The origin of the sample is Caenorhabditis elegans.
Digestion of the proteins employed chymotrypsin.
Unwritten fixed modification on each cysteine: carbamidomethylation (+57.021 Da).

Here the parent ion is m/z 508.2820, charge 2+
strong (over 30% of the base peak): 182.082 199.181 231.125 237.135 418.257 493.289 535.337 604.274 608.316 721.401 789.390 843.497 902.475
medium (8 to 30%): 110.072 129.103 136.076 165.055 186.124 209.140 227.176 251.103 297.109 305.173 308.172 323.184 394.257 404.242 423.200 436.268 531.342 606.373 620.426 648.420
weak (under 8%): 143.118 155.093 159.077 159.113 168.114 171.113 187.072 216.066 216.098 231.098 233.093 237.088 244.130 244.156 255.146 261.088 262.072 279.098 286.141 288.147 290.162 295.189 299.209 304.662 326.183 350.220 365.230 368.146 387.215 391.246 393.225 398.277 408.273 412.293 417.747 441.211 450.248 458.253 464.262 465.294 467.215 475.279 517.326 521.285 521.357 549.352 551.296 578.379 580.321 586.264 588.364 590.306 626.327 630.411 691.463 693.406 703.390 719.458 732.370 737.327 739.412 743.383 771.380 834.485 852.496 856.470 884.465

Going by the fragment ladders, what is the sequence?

The neutral mass is 1014.549 Da for the 2+ precursor at m/z 508.2820.

Here is the y series, read from the C-terminus and starting from water plus a proton (19.018):
y1 182.082: +163.064 = Y
y2 297.109: +115.027 = D
y3 368.146: +71.037 = A
y4 467.215: +99.069 = V
y5 604.274: +137.059 = H
y6 732.370: +128.096 = K
y7 789.390: +57.020 = G
y8 902.475: +113.085 = L/I
MH+ exceeds the last y ion by 113.08, corresponding to L/I

b ladder, read from the N-terminal end, beginning with a proton (1.007):
b2 227.176: +226.169 = tentatively L/I + L/I
b4 412.293: +185.117 = a gap, perhaps G + K
b5 549.352: +137.059 = H
b6 648.420: +99.068 = V
b7 719.458: +71.038 = A
b8 834.485: +115.027 = D
How far from the last b ion to MH+ minus water? 163.06 = Y

The sequence assigned to this spectrum is ILGKHVADY, and its computed mass is 1014.550 Da. The ladders do not distinguish L from I.

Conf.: confident
Peaks accounted for: immonium H (110.072), immonium Y (136.076), y1 (182.082), a2 (199.181), b2 (227.176), y2-H2O (279.098), internal VAD (286.141), y2 (297.109), internal LGK (299.209), internal HVA (308.172), internal GKH (323.184), internal KHV (365.230), y3 (368.146), b4 (412.293), b8^2 (417.747), internal HVAD (423.200), internal LGKH (436.268), y4 (467.215), a5 (521.357), b5-H2O (531.342), b5 (549.352), y5-H2O (586.264), y5 (604.274), a6 (620.426), b6-H2O (630.411), b6 (648.420), a7 (691.463), b7 (719.458), y6 (732.370), y7-H2O (771.380), y7 (789.390), b8 (834.485), y8-H2O (884.465), y8 (902.475)